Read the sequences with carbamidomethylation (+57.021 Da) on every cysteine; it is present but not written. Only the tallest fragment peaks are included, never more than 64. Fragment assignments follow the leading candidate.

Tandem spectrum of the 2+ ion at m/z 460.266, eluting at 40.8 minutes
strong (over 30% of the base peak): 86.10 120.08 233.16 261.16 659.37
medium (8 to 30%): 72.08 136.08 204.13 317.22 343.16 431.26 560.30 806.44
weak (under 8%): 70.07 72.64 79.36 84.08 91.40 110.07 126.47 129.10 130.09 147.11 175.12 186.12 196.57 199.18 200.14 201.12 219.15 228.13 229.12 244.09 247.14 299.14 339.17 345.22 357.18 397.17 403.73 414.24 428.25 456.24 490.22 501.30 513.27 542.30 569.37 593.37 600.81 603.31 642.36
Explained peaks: 86.10 imm L/I; 233.16 a2; 659.37 y6; 120.08 imm F; 261.16 b2; 560.30 y5; 806.44 y7; 343.16 int. VEN; 431.26 y4; 204.13 y2; 317.22 y3; 72.08 imm V; 129.10 y1-18; 219.15 int. FV-28; 456.24 int. VENL; 228.13 int. NL; 229.12 int. VE; 147.11 y1; 414.24 y4-17; 200.14 int. NL-28; 542.30 y5-18; 84.08 imm K-17; 247.14 int. FV; 603.31 b5; 201.12 int. VE-28; 357.18 int. ENL; 339.17 int. ENL-18; 186.12 y2-18; 244.09 int. EN; 130.09 y1-17; 403.73 y7^2
Possible identities:
* LFVENLGK, firm
Modified residues: none | Formula: C43H70N10O12 | Monoisotopic mass: 918.5175 Da | Matched intensity: 92% | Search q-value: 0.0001 | Source protein: Glutamate decarboxylase (SMACR_01357, A0A8S8ZUT5) | Protein positions: 95-102 | Order not fixed by the main ion series: none

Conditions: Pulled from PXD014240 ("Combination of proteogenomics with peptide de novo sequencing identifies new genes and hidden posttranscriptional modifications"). The sample was taken from Sordaria macrospora. Experimental condition: strain: R19027 (wild type); genotype: wild type; genome: PRJNA391581; material: mycelium; time: 7 days; medium: BMM liquid medium; method: trypsin digestion, pH 8. Proteolysis: trypsin.